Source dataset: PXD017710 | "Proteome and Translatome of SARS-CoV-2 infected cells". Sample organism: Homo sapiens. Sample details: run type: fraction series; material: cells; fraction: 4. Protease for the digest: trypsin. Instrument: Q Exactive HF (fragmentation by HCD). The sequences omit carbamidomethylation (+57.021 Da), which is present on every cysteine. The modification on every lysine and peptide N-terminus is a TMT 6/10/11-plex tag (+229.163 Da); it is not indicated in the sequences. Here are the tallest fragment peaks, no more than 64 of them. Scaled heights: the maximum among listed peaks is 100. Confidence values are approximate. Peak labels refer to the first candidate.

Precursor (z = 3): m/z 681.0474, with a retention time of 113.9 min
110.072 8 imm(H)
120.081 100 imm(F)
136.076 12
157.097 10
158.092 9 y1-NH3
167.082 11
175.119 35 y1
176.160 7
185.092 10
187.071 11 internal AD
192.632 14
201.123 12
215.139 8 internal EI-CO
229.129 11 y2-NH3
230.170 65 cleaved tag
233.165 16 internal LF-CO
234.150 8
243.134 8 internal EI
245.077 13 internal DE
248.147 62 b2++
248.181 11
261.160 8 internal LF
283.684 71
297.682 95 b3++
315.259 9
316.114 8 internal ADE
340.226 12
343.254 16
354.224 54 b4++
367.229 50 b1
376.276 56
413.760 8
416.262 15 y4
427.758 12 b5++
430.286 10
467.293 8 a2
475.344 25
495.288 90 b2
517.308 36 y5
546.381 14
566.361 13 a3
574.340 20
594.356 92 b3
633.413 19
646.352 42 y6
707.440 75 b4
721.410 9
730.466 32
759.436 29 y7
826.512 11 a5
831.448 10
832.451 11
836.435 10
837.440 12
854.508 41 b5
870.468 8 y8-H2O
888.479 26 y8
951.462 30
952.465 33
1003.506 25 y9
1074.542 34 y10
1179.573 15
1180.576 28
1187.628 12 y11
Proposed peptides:
* HQVLFIADEIQ(+0.98)TGLAR - near certain
Elemental formula: C89[13C]4H150N23[15N]O27 | Calculated monoisotopic mass: 2040.1207 Da | Protein: Ornithine aminotransferase, mitochondrial (OAT, P04181) | Protein's organism: Homo sapiens